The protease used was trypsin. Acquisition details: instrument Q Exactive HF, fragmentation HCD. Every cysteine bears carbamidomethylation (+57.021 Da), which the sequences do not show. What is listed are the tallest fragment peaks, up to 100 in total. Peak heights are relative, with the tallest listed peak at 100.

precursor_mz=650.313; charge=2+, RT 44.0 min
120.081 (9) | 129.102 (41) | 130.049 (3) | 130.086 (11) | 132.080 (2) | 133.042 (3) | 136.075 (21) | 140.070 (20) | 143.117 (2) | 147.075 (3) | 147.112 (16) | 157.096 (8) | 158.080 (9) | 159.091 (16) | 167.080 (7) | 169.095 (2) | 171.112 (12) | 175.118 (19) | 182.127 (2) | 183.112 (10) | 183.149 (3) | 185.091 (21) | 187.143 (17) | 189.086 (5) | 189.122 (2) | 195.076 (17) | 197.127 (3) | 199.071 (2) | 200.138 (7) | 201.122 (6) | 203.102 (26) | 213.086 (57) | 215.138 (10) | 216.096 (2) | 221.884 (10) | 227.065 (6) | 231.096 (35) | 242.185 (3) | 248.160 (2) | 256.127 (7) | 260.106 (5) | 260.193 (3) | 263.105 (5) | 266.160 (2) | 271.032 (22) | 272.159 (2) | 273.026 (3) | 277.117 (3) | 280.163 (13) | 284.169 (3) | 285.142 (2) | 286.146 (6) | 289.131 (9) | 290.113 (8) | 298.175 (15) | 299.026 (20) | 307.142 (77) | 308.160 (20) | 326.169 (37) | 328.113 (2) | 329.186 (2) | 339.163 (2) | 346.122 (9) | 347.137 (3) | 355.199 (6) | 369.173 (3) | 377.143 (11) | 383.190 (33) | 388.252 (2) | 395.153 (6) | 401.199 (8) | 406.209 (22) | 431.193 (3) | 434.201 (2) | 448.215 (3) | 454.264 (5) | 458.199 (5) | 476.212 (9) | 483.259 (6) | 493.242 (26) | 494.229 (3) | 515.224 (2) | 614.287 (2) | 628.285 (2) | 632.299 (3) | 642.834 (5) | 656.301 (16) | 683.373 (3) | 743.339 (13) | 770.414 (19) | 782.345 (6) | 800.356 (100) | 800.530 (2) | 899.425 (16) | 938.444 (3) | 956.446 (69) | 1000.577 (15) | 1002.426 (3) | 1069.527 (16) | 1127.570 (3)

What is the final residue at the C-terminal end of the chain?
That is lysine (K).

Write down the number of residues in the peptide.
Peptide length = 12 residues.

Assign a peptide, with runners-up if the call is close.
ETIGVGSYSVCK
Confidence: 0.99

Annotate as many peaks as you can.
* 147.112 = y1
* 307.142 = y2
* 406.209 = y3
* 493.242 = y4
* 656.301 = y5
* 743.339 = y6
* 800.356 = y7
* 899.425 = y8
* 956.446 = y9
* 1069.527 = y10
* 231.096 = b2
* 401.199 = b4
* 129.102 = y1-H2O
* 130.086 = y1-NH3
* 289.131 = y2-H2O
* 290.113 = y2-NH3
* 476.212 = y4-NH3
* 782.345 = y7-H2O
* 213.086 = b2-H2O
* 326.169 = b3-H2O
* 383.190 = b4-H2O
* 203.102 = a2
* 143.117 = int(IG-CO)
* 157.096 = int(GV)
* 171.112 = int(IG)
* 187.143 = int(TI-CO)
* 197.127 = int(TI-H2O)
* 215.138 = int(TI)
* 260.106 = int(VC)
* 272.159 = int(TIG)
* 347.137 = int(SVC)
* 395.153 = int(GSYS)
* 133.042 = imm. C(cam)
* 136.075 = imm. Y

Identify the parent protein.
Ribosomal protein S6 kinase alpha-1 (Rps6ka1, P18653), residues 411 to 422.